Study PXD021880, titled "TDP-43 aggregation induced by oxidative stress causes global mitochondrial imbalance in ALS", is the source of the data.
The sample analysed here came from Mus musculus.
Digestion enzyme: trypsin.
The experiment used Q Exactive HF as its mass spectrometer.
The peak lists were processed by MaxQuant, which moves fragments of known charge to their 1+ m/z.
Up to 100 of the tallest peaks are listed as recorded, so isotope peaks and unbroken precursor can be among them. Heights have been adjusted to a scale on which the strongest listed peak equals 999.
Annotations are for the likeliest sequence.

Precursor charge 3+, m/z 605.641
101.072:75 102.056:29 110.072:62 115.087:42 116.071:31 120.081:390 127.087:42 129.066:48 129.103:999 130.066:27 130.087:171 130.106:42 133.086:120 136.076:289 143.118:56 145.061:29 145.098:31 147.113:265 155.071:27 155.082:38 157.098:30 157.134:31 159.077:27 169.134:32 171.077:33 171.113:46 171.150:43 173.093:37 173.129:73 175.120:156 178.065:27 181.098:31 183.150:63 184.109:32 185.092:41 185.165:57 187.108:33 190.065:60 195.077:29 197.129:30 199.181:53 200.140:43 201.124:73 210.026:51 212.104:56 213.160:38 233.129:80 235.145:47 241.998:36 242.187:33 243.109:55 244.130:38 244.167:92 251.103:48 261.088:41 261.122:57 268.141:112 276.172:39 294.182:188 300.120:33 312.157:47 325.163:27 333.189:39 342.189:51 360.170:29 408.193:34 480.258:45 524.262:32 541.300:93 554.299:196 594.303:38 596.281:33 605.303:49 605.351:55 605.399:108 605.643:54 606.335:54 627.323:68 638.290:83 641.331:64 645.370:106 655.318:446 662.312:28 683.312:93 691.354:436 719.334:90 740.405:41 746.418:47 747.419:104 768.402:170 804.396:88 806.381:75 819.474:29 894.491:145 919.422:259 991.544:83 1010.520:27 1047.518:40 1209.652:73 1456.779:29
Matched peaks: 101.072 [imm. Q] | 102.056 [imm. E] | 120.081 [imm. F] | 129.103 [y1-H2O+] | 130.087 [y1-NH3+] | 130.106 [y1-H2O+ isotope] | 136.076 [imm. Y] | 147.113 [y1+] | 276.172 [y2-H2O+] | 294.182 [y2+] | 325.163 [b2-NH3+] | 342.189 [b2+] | 408.193 [internal PYF] | 524.262 [y8++] | 554.299 [y4+] | 605.643 [precursor+++] | 627.323 [a5+] | 638.290 [b5-NH3+] | 641.331 [y5+] | 655.318 [b5+] | 740.405 [a6+] | 768.402 [b6+] | 804.396 [y6+] | 919.422 [y7+] | 1047.518 [y8+]
ID: [Carbamidomethyl]-QRPSEIKDYSPYFK
Probability: 60%
Lower-ranked matches: QRPSE[Carbamidomethyl]IKDYSPYFK, probability 5%